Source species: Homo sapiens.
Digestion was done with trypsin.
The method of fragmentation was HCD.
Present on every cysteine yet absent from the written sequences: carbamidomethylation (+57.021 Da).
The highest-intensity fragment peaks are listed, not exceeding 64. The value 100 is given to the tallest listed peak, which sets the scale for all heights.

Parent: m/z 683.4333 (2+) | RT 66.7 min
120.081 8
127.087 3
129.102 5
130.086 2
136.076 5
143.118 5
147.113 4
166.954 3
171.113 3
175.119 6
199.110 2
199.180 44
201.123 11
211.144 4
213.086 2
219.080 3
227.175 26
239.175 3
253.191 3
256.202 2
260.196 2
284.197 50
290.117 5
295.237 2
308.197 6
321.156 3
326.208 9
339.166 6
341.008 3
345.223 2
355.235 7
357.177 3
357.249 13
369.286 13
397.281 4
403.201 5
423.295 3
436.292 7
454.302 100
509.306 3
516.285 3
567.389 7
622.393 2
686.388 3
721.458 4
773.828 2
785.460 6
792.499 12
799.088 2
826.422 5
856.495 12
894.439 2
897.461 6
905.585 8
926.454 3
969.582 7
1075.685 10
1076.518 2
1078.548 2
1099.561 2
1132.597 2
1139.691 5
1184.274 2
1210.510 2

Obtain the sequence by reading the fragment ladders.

For precursor m/z 683.4333 and charge 2+: neutral mass 1364.852 Da.

The y ions, taken from the C-terminus, build up from water plus a proton (19.018):
y1 147.113: +128.095 = K
y2 260.196: +113.083 = L/I
y3 357.249: +97.053 = P
y4 454.302: +97.053 = P
y5 567.389: +113.087 = L/I
y7 785.460: +218.071 = a gap that could be A + M(+15.99), or M + S
y8 856.495: +71.035 = A
y9 969.582: +113.087 = L/I
y11 1139.691: +170.109 = a gap that could be A + V, or G + L/I
Gap between the last y ion and the whole peptide (MH+): 226.17 = perhaps L/I + L/I

b ladder as read from the N-terminus, with a proton (1.007) as the base:
b2 227.175: +226.168 = perhaps L/I + L/I
b3 284.197: +57.022 = G
b4 397.281: +113.084 = L/I

What the steps support is (226.168 Da)GLLA(218.071 Da)LPPLK; they leave the rest open. Any L could be I.

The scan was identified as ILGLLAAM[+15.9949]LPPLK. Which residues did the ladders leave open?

226.168 Da is IL, whose residues add up to 226.168.
218.071 Da is AM[+15.9949], whose residues add up to 218.073.
Total: 1364.847 Da calculated, 1364.852 Da from the precursor.

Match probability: 99%
Assigned peaks:
y1-H2O 129.102
y1-NH3 130.086
internal-LG-CO 143.118
y1 147.113
internal-LG 171.113
a2 199.180
internal-LP 211.144
internal-AM[+15.9949] 219.080
b2 227.175
a3 256.202
y2 260.196
b3 284.197
internal-AAM[+15.9949] 290.117
internal-LPP 308.197
internal-GLLA 355.235
y3 357.249
a4 369.286
b4 397.281
internal-LAAM[+15.9949] 403.201
y4-H2O 436.292
y4 454.302
y5 567.389
y7-CH4SO 721.458
y7 785.460
y8-CH4SO 792.499
y8 856.495
y9-CH4SO 905.585
y9 969.582
y11-CH4SO 1075.685
y11 1139.691